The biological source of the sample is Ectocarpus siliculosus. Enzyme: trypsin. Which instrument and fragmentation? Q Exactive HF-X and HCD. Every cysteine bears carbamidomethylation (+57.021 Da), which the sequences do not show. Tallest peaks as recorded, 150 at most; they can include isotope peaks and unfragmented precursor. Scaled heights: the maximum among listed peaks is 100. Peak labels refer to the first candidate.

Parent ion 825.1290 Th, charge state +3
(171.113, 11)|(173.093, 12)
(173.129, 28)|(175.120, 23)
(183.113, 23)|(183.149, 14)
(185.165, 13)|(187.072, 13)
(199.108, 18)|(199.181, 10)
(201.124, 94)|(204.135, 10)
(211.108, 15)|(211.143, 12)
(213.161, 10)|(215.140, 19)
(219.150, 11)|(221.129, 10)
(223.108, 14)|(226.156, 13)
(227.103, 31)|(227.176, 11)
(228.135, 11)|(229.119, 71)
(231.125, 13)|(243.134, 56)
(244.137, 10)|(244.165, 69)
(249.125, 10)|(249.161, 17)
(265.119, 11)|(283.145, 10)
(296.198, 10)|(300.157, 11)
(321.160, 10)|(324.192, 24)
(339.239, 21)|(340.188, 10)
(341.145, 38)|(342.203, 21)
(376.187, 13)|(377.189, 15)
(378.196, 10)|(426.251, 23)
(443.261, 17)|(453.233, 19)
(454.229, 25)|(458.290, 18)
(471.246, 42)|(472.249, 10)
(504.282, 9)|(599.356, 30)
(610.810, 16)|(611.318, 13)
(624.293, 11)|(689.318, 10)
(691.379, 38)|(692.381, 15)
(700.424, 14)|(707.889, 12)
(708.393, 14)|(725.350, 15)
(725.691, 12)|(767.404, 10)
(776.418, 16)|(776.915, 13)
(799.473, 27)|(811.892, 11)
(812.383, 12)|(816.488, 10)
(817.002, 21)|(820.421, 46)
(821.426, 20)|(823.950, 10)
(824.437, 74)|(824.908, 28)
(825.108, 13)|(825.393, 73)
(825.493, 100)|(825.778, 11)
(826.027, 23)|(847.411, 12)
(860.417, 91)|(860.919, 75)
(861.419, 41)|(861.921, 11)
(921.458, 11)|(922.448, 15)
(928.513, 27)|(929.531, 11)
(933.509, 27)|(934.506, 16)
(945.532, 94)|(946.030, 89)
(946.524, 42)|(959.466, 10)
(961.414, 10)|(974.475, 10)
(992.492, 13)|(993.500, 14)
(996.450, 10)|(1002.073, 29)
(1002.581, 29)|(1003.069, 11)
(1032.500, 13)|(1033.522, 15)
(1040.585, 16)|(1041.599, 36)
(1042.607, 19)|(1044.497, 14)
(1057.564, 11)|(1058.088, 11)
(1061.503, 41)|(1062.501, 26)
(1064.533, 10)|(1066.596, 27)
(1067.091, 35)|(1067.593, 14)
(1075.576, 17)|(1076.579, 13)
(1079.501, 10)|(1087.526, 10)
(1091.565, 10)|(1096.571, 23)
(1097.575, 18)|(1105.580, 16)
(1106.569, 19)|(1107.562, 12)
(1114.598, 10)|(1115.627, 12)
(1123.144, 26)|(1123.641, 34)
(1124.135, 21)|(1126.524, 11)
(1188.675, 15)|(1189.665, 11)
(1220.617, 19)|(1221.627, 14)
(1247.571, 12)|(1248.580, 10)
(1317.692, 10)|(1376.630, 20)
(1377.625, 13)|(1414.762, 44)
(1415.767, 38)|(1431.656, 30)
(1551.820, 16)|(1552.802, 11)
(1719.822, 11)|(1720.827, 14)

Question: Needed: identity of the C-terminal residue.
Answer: Lysine, written K.

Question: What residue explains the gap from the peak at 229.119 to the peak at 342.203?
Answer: The residue matching the gap of 113.084 is leucine or isoleucine (L/I), residue mass 113.084.

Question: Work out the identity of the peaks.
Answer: {"244.17": "y2", "443.26": "y4", "599.36": "y6", "799.47": "y8", "928.51": "y9", "1075.58": "y10", "1188.68": "y11", "1317.69": "y12", "1414.76": "y13", "707.89": "y13²⁺", "1551.82": "y14", "776.42": "y14²⁺", "945.53": "y17²⁺", "1002.07": "y18²⁺", "1066.60": "y19²⁺", "1123.14": "y20²⁺", "229.12": "b2", "342.20": "b3", "471.25": "b4", "1115.63": "b20²⁺", "226.16": "y2-H2O", "1057.56": "y10-H2O", "767.40": "y14-H2O²⁺", "1058.09": "y19-NH3²⁺", "1114.60": "y20-NH3²⁺", "211.11": "b2-H2O", "324.19": "b3-H2O", "453.23": "b4-H2O", "1041.60": "b9-H2O", "691.38": "b12-NH3²⁺", "201.12": "a2", "171.11": "internal LG", "183.15": "internal LP-CO", "185.17": "internal VI-CO", "199.11": "internal PE-CO", "211.14": "internal LP", "213.16": "internal VI", "215.14": "internal IE-CO", "227.10": "internal PE", "228.14": "internal GVA", "243.13": "internal IE", "339.24": "internal PIK", "340.19": "internal ELP", "244.14": "internal IE M+1", "472.25": "b4 M+1", "708.39": "y13²⁺ M+1", "776.92": "y14²⁺ M+1", "946.03": "y17²⁺ M+1", "946.52": "y17²⁺ M+2", "1002.58": "y18²⁺ M+1", "1042.61": "b9-H2O M+1", "1067.09": "y19²⁺ M+1", "1067.59": "y19²⁺ M+2", "1076.58": "y10 M+1", "1123.64": "y20²⁺ M+1", "1124.14": "y20²⁺ M+2", "1415.77": "y13 M+1"}

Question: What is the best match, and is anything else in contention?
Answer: EVIELPIKHPELFESLGVAQPK (99%)

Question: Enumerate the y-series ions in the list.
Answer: y2, y4, y6, y8, y9, y10, y11, y12, y13, y14, y17, y18, y19 and y20.

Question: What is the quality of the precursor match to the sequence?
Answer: The m/z should be 825.1282 in theory, so the error is +1.0 ppm.